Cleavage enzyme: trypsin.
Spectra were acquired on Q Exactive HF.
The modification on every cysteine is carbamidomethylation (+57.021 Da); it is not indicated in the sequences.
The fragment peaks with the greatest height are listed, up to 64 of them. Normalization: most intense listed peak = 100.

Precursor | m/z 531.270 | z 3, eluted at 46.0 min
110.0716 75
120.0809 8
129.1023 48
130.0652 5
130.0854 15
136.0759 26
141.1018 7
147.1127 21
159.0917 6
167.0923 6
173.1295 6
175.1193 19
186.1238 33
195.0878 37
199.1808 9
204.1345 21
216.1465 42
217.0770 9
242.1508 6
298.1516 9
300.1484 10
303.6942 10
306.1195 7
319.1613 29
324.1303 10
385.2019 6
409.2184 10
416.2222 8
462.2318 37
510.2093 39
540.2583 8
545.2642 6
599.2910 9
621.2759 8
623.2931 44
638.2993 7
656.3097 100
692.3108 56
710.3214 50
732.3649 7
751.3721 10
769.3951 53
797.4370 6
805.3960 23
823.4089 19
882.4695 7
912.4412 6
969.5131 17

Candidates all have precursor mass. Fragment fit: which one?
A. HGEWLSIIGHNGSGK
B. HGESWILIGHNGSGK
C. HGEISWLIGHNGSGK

A
Matching the b and y ions to the spectrum gives 15 for A, 13 for B and 13 for C.

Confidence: 0.99
Annotated peaks: 147.1127 is y1, 204.1345 is y2, 462.2318 is y5, 599.2910 is y6, 300.1484 is y6++, 656.3097 is y7, 769.3951 is y8, 385.2019 is y8++, 969.5131 is y10, 195.0878 is b2, 324.1303 is b3, 510.2093 is b4, 623.2931 is b5, 710.3214 is b6, 823.4089 is b7, 129.1023 is y1-H2O, 130.0854 is y1-NH3, 186.1238 is y2-H2O, 638.2993 is y7-H2O, 306.1195 is b3-H2O, 692.3108 is b6-H2O, 805.3960 is b7-H2O, 167.0923 is a2, 110.0716 is H immonium, 159.0917 is W immonium